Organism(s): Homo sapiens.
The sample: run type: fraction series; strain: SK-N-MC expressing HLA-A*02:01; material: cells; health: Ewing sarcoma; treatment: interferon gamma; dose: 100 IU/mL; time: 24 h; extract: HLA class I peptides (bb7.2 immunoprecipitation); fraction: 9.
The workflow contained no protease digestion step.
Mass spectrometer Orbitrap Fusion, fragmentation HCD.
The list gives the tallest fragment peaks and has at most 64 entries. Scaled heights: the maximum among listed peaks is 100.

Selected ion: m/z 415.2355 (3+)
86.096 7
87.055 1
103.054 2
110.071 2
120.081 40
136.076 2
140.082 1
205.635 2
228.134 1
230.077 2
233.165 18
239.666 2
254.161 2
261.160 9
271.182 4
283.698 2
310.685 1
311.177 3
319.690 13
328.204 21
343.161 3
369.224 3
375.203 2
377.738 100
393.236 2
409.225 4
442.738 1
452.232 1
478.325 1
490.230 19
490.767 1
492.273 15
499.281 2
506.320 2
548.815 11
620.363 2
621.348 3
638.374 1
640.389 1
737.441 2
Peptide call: FLNDPRRLNV [very likely, 90%]
Modifications: none | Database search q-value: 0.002 | From protein: Regulator of nonsense transcripts 1 (UPF1, Q92900) | Residues: 863-872 | Order taken from the database: P5-V10
Peak assignments:
377.738 y6^2+
120.081 F immonium
490.230 b4
233.165 a2
492.273 y8^2+
548.815 y9^2+
261.160 b2
86.096 L/I immonium
369.224 y6-NH3^2+
343.161 internal LND
375.203 b3
737.441 y6-NH3
230.077 internal ND
254.161 internal PR
640.389 y5-NH3
228.134 internal LN
87.055 N immonium